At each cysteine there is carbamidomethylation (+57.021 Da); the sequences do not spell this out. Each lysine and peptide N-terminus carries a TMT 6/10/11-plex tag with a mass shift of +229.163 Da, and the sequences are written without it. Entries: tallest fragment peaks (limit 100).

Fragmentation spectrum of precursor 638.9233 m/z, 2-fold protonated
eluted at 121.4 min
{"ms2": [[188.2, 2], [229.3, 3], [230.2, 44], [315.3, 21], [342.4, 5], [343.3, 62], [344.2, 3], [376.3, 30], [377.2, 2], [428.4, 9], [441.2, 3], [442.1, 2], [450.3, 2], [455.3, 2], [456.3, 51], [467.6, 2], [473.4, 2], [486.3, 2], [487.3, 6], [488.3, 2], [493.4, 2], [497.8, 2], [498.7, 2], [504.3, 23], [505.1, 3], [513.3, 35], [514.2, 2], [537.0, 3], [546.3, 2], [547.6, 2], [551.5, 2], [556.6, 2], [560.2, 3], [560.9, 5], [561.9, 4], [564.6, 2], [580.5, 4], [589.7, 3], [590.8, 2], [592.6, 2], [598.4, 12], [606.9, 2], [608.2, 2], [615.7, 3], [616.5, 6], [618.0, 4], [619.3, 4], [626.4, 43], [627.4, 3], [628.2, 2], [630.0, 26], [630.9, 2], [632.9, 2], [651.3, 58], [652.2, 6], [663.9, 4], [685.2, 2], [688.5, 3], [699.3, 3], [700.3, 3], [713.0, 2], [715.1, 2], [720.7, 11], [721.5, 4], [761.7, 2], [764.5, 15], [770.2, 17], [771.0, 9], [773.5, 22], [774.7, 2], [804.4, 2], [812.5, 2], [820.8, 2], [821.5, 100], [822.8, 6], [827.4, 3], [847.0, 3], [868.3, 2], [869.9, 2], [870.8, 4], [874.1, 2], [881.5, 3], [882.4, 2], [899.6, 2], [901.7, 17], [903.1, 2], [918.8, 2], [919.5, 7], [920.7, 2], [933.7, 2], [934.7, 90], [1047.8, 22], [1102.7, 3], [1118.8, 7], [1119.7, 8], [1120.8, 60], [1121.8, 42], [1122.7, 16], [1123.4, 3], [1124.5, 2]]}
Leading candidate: LIGIFQK
Estimated confidence: 99%
Could also be: nothing close
Chemical formula: C56[13C]8H107N11[15N]2O13 | Theoretical neutral mass: 1275.8320 Da | Error: +0.0 ppm | Backbone bonds with an ion: 6 of 6 | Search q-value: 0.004 | Organism: Paratrimastix pyriformis | Peptide ends: one end was not made by the enzyme | Stretches of unproven order: none
Fragment ions: 315.3 = a1, 343.3 = b1, 376.3 = y1, 377.2 = y1 M+1, 428.4 = a2, 456.3 = b2, 487.3 = y2-NH3, 488.3 = y2-NH3 M+1, 504.3 = y2, 513.3 = b3, 514.2 = b3 M+1, 598.4 = a4, 626.4 = b4, 627.4 = b4 M+1, 630.0 = prec-H2O++, 651.3 = y3, 652.2 = y3 M+1, 764.5 = y4, 773.5 = b5, 821.5 = y5, 901.7 = b6, 934.7 = y6

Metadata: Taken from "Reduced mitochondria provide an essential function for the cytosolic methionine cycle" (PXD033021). Origin (species): Paratrimastix pyriformis. The sample: material: cells; tmt channels: differential centrifugation subcellular fractions (LOPIT). Digested with trypsin. For these measurements the instrument was Orbitrap Fusion and fragmentation was done by CID. Fragment masses are of low resolution, good to about 0.5 m/z.